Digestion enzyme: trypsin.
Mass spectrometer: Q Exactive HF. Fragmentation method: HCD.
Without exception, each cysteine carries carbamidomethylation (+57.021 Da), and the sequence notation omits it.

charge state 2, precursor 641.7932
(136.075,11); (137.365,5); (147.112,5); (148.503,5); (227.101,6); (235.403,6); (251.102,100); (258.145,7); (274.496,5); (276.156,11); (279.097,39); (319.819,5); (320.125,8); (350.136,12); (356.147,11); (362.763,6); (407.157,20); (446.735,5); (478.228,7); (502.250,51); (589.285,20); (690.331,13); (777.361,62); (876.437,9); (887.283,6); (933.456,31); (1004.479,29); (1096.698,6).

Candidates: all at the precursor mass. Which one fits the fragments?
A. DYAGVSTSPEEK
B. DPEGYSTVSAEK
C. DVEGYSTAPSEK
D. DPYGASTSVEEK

Candidate A: DYAGVSTSPEEK. Compare the matched b and y ions: 12 for A, 2 for B, 2 for C and 2 for D.

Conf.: almost certain, 99%
What each peak is:
251.102,a(2)
777.361,y(7)
502.250,y(4)
279.097,b(2)
933.456,y(9)
1004.479,y(10)
407.157,b(4)
589.285,y(5)
690.331,y(6)
350.136,b(3)
276.156,y(2)
136.075,immonium Y
356.147,int. PEE
876.437,y(8)
258.145,y(2)-H2O
227.101,int. PE
147.112,y(1)